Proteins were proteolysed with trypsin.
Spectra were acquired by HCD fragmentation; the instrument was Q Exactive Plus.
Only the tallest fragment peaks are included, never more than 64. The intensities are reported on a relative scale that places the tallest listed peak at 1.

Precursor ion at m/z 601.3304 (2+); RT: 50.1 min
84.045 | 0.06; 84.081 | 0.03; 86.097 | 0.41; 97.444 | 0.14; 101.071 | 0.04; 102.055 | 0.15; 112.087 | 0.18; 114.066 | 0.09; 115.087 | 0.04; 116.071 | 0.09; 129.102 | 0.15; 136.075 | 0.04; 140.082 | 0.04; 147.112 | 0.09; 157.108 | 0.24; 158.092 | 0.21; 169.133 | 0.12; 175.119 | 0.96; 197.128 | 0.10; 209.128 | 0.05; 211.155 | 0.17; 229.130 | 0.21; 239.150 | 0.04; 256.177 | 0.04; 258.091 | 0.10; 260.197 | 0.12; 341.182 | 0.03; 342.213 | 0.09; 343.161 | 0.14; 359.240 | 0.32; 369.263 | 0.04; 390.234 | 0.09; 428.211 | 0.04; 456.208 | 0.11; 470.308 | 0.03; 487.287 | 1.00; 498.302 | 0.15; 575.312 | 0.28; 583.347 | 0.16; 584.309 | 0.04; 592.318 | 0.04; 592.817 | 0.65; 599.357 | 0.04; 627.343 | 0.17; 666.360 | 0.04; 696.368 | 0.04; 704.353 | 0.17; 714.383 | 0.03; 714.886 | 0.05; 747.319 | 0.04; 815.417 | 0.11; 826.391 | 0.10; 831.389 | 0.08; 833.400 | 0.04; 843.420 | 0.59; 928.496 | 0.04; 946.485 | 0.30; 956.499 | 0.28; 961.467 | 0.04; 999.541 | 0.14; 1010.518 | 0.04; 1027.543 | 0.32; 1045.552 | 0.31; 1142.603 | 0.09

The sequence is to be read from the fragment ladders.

The precursor's neutral mass is 1200.646 Da, given m/z 601.3304 and charge 2+.

From the C-terminus, the y series, with water plus one proton (19.018) as its origin:
y1 175.119: +156.101 = R
y3 359.240: +184.121 = a gap consistent with A + L/I
y5 575.312: +216.072 = a gap consistent with D + T, or E + S
y6 704.353: +129.041 = E
y7 833.400: +129.047 = E
y8 946.485: +113.085 = L/I
y9 1045.552: +99.067 = V
Whole peptide (MH+) minus the last y ion: 156.10 = R

b series, N-terminal end first, starting from the mass of a proton (1.007):
b2 256.177: +255.170 = a gap consistent with R + V
b3 369.263: +113.086 = L/I
b4 498.302: +129.039 = E
b5 627.343: +129.041 = E
b6 714.383: +87.040 = S
b7 843.420: +129.037 = E
b8 956.499: +113.079 = L/I
b9 1027.543: +71.044 = A
Gap between the last b ion and the whole peptide (MH+, less water): 156.10 = R

Peptide match RVLEESELAR; calc. mass 1200.646 Da. The mass differences alone cannot distinguish L from I.

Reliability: firm
Peak annotations: imm. E-H2O 84.045; imm. L/I 86.097; imm. E 102.055; imm. R-NH3 112.087; y1-H2O+ 157.108; y1-NH3+ 158.092; y1+ 175.119; y2-NH3+ 229.130; b2-NH3+ 239.150; b2+ 256.177; y3-NH3+ 342.213; y3+ 359.240; b3+ 369.263; a4+ 470.308; b4+ 498.302; y5+ 575.312; parent-H2O++ 592.318; parent-NH3++ 592.817; b5+ 627.343; b6-H2O+ 696.368; y6+ 704.353; b6+ 714.383; b7-NH3+ 826.391; y7+ 833.400; b7+ 843.420; y8+ 946.485; b8+ 956.499; a9+ 999.541; b9-NH3+ 1010.518; b9+ 1027.543; y9+ 1045.552